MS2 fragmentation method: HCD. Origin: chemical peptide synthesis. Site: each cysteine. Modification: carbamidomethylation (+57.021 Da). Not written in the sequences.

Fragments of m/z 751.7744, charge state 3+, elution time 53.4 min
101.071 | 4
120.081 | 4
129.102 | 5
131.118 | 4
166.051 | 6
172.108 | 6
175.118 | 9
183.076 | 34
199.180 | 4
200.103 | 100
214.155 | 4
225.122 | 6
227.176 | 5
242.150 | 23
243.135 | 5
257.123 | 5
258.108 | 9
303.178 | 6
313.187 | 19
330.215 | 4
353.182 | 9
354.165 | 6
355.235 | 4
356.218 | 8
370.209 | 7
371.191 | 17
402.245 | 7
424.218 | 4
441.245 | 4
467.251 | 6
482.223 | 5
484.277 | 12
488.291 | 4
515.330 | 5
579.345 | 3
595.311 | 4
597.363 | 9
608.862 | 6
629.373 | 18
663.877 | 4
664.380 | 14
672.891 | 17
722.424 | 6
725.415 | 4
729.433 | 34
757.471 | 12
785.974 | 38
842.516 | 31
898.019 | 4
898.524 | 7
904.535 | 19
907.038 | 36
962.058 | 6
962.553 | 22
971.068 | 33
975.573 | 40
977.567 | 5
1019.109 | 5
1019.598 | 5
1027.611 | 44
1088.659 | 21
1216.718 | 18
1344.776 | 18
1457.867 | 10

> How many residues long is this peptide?
A total of 19 residues.

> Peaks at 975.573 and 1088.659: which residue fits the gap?
The residue mass of leucine or isoleucine (L/I) is 113.084, which matches the gap of 113.086.

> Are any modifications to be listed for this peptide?
No modifications to list.

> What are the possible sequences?
AQLQELLLQQIAFKNLVQR
Confidence: high

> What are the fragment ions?
175.118 (y1); 303.178 (y2); 402.245 (y3); 515.330 (y4); 629.373 (y5); 757.471 (y6); 904.535 (y7); 975.573 (y8); 488.291 (y8^2+); 1088.659 (y9); 1216.718 (y10); 608.862 (y10^2+); 1344.776 (y11); 672.891 (y11^2+); 1457.867 (y12); 729.433 (y12^2+); 785.974 (y13^2+); 842.516 (y14^2+); 907.038 (y15^2+); 971.068 (y16^2+); 1027.611 (y17^2+); 200.103 (b2); 313.187 (b3); 441.245 (b4); 664.380 (y11-NH3^2+); 898.524 (y15-NH3^2+); 962.058 (y16-H2O^2+); 962.553 (y16-NH3^2+); 183.076 (b2-NH3); 424.218 (b4-NH3); 1019.598 (b9-H2O); 172.108 (a2); 199.180 (internal LL-CO); 214.155 (internal QL-CO); 225.122 (internal EL-H2O); 227.176 (internal LL); 242.150 (internal QL); 243.135 (internal EL); 257.123 (internal QQ); 258.108 (internal QE); 353.182 (internal LQE-H2O); 355.235 (internal LLQ); 356.218 (internal ELL); 370.209 (internal QLQ); 371.191 (internal LQE); 484.277 (internal LQEL); 101.071 (immonium Q); 120.081 (immonium F)

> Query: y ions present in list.
y1, y2, y3, y4, y5, y6, y7, y8, y9, y10, y11, y12, y13, y14, y15, y16 and y17.